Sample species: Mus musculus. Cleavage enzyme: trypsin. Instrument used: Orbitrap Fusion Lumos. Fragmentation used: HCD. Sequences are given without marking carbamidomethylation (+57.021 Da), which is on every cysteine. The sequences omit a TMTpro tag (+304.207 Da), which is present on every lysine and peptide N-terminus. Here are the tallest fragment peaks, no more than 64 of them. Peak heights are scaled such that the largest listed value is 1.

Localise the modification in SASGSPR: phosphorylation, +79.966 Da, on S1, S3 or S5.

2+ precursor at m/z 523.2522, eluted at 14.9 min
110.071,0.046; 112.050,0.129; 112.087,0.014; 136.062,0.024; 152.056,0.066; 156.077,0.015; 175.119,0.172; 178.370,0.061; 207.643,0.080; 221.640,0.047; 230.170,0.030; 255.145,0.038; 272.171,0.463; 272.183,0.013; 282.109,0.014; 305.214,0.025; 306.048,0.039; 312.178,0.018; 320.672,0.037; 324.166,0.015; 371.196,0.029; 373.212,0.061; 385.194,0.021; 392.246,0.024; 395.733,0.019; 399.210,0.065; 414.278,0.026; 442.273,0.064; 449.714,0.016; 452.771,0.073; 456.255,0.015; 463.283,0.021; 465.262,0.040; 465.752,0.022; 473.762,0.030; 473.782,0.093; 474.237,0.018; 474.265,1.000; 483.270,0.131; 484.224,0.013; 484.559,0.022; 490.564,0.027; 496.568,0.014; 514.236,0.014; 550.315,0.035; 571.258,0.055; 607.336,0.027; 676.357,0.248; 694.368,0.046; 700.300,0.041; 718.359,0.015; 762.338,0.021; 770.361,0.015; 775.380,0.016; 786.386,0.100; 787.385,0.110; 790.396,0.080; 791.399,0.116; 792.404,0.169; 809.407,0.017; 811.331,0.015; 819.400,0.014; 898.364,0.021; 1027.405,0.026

What is seen for b(3) at 550.315 and b(4) at 607.336 fits S5 and does not fit S3. S5, not S1, is consistent with b(1) at 392.246, b(3) at 550.315 and b(4) at 607.336. S5 carries the modification: SASGS[+79.9663]PR.

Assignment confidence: very high
Ion assignments: 474.265 prec-H3PO4++, 272.171 y(2), 676.357 b(5)-H3PO4, 175.119 y(1), 255.145 y(2)-NH3, 550.315 b(3), 607.336 b(4), 305.214 tag ion, 392.246 b(1), 463.283 b(2), 112.087 Imm-R-NH3